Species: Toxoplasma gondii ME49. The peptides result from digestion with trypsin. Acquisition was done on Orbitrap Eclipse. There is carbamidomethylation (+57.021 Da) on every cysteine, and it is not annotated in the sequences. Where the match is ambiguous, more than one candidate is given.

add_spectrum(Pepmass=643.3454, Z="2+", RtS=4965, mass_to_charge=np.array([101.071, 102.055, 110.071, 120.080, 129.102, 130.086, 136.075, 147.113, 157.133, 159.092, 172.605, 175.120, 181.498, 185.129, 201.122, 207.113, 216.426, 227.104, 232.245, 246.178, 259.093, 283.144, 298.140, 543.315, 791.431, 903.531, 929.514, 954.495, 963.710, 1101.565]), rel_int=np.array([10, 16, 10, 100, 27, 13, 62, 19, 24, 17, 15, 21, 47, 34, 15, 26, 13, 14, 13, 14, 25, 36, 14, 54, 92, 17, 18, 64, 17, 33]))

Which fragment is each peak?
* 147.113 = y1 +K
* 246.178 = y2 +V
* 543.315 = y5 +PEA
* 791.431 = y7 +FT
* 954.495 = y8 +Y
* 1101.565 = y9 +F
* 185.129 = b2 +LA
* 129.102 = y1-H2O
* 130.086 = y1-NH3
* 157.133 = a2
* 227.104 = int. PE
* 298.140 = int. PEA
* 102.055 = imm(E)
* 120.080 = imm(F)
* 136.075 = imm(Y)

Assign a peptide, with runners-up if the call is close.
LAFYFTPEAVK
How sure: 0.99

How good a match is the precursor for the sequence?
m/z (calc) = 643.3450; error = +0.6 ppm.

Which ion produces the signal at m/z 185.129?
m/z 185.129 represents b2, namely the first 2 residues (LA), charge 1+.

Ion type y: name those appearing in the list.
y1, y2, y5, y7, y8 and y9.

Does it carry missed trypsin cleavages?
No site was missed.